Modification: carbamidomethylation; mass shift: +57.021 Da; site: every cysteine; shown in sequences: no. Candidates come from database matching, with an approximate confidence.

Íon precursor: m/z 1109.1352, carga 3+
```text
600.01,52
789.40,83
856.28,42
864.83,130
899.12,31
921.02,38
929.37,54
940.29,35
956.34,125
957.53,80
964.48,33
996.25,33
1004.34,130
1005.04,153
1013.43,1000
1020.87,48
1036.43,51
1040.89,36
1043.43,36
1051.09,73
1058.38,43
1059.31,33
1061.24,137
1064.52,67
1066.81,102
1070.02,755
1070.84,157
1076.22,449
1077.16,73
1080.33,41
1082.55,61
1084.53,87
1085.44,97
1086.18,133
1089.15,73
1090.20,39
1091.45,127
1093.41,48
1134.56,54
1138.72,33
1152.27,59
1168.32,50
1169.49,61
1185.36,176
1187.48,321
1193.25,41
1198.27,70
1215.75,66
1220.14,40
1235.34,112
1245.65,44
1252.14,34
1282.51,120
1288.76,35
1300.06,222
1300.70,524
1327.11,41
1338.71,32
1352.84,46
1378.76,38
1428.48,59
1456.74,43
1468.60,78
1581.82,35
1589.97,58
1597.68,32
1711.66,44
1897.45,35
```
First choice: QADVADQQTTELPAENGETENQS(+79.97)PASEEEK
Chance of being right: 0.98
Modified residues: phosphorylation on S23
Error: +1.4 ppm
Backbone bonds with an ion: 12 of 29
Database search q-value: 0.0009
Protein: Non-histone chromosomal protein HMG-14 (Hmgn1, P18608)
Residues: 62-91
Protein's organism: Mus musculus
Observed mass: 3324.384 Da
Stretches of unproven order: Q1-V4, A5-Q8, P13-A14, N16-E18, T19-E20, P24-K30
Ion assignments:
  789.40 y7+
  956.34 y8+
  1084.53 y9+
  1428.48 y12+
  864.83 y15++
  1013.43 y18++
  1070.02 y19++
  1134.56 y20++
  1235.34 y22++
  1456.74 y26++
  1058.38 b10+
  1187.48 b11+
  1300.70 b12+
  1468.60 b14+
  1064.52 b20++
  964.48 y18-H3PO4++
  1004.34 y18-H2O++
  1061.24 y19-H2O++
  1085.44 y20-H3PO4++
  1169.49 b11-H2O+
  1282.51 b12-H2O+
  1220.14 b23-H3PO4++
  1185.36 y21++ or b22++
  1076.22 prec-H3PO4+++
  1059.31 b10+ M+1

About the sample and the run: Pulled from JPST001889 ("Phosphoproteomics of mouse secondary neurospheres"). Sample organism: Mus musculus. Sample conditions: material: secondary neurospheres (neural stem cells). Cleaved with trypsin. The data come from LTQ Orbitrap. Fragment masses are of low resolution, good to about 0.5 m/z.